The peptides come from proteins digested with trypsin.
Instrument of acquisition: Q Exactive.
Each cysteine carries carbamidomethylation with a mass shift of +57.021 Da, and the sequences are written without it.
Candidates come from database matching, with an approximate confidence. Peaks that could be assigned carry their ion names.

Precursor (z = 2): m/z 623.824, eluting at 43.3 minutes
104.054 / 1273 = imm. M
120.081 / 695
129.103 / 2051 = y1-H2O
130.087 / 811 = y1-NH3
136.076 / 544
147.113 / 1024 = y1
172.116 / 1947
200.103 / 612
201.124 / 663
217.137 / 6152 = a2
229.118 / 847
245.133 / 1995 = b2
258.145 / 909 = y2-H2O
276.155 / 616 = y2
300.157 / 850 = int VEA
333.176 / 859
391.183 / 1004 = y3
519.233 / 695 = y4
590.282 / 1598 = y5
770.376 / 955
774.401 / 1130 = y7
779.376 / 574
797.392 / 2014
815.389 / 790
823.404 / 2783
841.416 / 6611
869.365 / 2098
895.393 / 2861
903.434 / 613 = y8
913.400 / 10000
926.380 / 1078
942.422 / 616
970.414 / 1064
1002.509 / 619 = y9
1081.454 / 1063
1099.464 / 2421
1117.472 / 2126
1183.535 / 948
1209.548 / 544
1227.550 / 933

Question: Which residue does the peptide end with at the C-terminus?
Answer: K (lysine).

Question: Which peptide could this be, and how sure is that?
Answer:
#1 MLVEAIAQDEK: secure

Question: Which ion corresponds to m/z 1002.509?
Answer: The ion y9 gives the peak at m/z 1002.509; it corresponds to the last 9 residues (VEAIAQDEK), charge 1+.

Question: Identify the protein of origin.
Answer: HEAT repeat domain-containing protein (HMPREF9195_00058, A0AA87NU62, Treponema medium), residues 462 to 472.

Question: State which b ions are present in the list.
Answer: b2.

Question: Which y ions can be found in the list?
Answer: y1, y2, y3, y4, y5, y7, y8 and y9.